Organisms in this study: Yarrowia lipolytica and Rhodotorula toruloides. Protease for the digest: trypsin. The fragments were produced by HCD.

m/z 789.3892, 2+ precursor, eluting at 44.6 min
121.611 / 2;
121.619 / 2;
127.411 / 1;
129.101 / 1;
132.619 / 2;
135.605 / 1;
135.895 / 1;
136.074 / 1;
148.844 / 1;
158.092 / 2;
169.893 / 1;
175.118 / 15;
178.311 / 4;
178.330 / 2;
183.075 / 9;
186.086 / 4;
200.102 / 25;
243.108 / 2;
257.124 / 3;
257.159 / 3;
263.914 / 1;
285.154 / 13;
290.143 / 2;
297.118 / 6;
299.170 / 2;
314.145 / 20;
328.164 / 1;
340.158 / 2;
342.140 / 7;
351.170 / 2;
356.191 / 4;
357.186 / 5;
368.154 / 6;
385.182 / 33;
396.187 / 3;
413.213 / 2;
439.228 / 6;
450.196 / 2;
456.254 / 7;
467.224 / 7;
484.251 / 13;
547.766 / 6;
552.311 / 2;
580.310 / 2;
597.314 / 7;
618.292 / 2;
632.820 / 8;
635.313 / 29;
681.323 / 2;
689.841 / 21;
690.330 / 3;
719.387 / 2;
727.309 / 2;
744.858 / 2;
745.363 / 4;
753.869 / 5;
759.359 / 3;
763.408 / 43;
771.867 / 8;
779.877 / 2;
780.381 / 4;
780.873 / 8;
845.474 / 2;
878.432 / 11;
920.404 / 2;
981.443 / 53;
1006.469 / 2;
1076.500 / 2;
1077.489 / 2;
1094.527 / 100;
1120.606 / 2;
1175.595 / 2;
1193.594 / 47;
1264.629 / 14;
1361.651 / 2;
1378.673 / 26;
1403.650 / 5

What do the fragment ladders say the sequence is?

Precursor (2+) at m/z 789.3892: neutral mass 1576.764 Da.

For the y series, read from the C-terminus and start from water plus a proton (19.018):
y1 175.118: +156.100 = R
y2 290.143: +115.025 = D
y ion 635.313: +345.170 = an unread stretch
y ion 763.408: +128.095 = K
y ion 878.432: +115.024 = D
y ion 981.443: +103.011 = C
y ion 1094.527: +113.084 = L/I
y ion 1193.594: +99.067 = V
y ion 1264.629: +71.035 = A
y ion 1378.673: +114.044 = N
MH+ minus the last y ion: 199.10 = a gap that could be A + Q

b series, N-terminal residue first, counted from a proton (1.007):
b2 200.102: +199.095 = a gap that could be A + Q
b3 314.145: +114.043 = N
b4 385.182: +71.037 = A
b5 484.251: +99.069 = V
b ion 1403.650: +919.399 = an unread stretch
Remaining mass between the last b ion and MH+ - H2O: 156.11 = R

These steps get as far as [199.095 Da]NAVLCDK[345.170 Da]DR, leaving the gaps open. Any L could be I.

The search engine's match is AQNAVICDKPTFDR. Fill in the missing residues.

AQ accounts for the 199.095 gap (calc. 199.096).
PTF accounts for the 345.170 gap (calc. 345.169).
Total: 1576.767 Da calculated, 1576.764 Da from the precursor.

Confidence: confident, 99%
Assigned peaks:
158.092,y1-17
175.118,y1
183.075,b2-17
186.086,internal NA
200.102,b2
243.108,internal QN
285.154,internal NAV
290.143,y2
297.118,b3-17
314.145,b3
357.186,a4
368.154,b4-17
385.182,b4
413.213,internal QNAV
456.254,a5
467.224,b5-17
484.251,b5
547.766,y9^2
580.310,b6-17
618.292,y5-17
632.820,y11^2
635.313,y5
681.323,y12-17^2
689.841,y12^2
744.858,y13-18^2
745.363,y13-17^2
753.869,y13^2
763.408,y6
780.381,p-18^2
780.873,p-17^2
878.432,y7
981.443,y8
1094.527,y9
1193.594,y10
1264.629,y11
1361.651,y12-17
1378.673,y12
1403.650,b13